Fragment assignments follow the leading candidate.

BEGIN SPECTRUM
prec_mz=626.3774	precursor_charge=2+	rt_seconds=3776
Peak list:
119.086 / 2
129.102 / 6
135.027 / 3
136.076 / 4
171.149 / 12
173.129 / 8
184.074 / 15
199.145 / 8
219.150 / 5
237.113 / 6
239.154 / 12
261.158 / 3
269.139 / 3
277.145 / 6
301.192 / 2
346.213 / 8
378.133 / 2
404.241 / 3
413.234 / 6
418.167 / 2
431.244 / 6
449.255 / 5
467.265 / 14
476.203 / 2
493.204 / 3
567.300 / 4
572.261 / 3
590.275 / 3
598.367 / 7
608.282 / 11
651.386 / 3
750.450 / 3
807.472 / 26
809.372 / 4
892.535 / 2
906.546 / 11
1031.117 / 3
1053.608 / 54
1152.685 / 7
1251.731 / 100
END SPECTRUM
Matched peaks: 261.158 [y2+], 651.386 [y5+], 750.450 [y6+], 807.472 [y7+], 404.241 [y7++], 906.546 [y8+], 1053.608 [y9+], 1152.685 [y10+], 199.145 [b2+], 346.213 [b3+], 892.535 [b8+], 129.102 [y1-H2O+], 171.149 [a2+], 136.076 [Imm-Y]
Rank 1: VVFVGVKYVNK - near certain, 99%
Modifications: none
Molecular formula: C61H98N14O14
Mass error: +1.2 ppm
Bond coverage: 8 of 10
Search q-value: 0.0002
Order taken from the database: K7-Y8, N10-K11

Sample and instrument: The sample comes from Homo sapiens. Conditions of this sample: material: primary tumor tissue (colon); clinical group: gastrointestinal stromal tumor; extract: HLA class I peptides (W6/32 immunoprecipitation). A protease was not used on the sample before the peptides were measured. Instrument | Orbitrap Ascend.